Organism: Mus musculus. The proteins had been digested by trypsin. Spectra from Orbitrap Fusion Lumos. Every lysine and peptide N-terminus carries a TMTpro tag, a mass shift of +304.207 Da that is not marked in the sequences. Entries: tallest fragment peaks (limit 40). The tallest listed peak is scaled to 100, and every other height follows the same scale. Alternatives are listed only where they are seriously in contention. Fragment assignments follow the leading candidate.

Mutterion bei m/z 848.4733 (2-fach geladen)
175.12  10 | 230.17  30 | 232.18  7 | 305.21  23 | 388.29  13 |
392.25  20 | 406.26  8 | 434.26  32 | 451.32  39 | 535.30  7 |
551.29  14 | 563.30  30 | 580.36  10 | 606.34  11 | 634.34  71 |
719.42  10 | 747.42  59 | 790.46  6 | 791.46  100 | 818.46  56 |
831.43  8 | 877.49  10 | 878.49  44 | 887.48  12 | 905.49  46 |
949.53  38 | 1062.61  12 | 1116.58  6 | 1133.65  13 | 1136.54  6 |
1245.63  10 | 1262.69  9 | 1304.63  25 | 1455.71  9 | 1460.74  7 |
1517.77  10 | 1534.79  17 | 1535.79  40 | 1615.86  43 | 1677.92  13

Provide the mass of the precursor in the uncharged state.
1694.932 Da, i.e. (m/z − 1.00728) × 2.

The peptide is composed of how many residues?
Length: 10 residues.

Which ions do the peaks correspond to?
451.32 -> y_1+ | 580.36 -> y_2+ | 791.46 -> y_4+ | 878.49 -> y_5+ | 949.53 -> y_6+ | 1062.61 -> y_7+ | 1133.65 -> y_8+ | 1262.69 -> y_9+ | 434.26 -> b_1+ | 563.30 -> b_2+ | 634.34 -> b_3+ | 747.42 -> b_4+ | 818.46 -> b_5+ | 905.49 -> b_6+ | 1116.58 -> b_8+ | 1245.63 -> b_9+ | 887.48 -> b_6-H2O+ | 406.26 -> a_1+ | 535.30 -> a_2+ | 606.34 -> a_3+ | 719.42 -> a_4+ | 790.46 -> a_5+ | 877.49 -> a_6+ | 305.21 -> tag ion

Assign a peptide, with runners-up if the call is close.
EEAIASPNEK - confident, 99%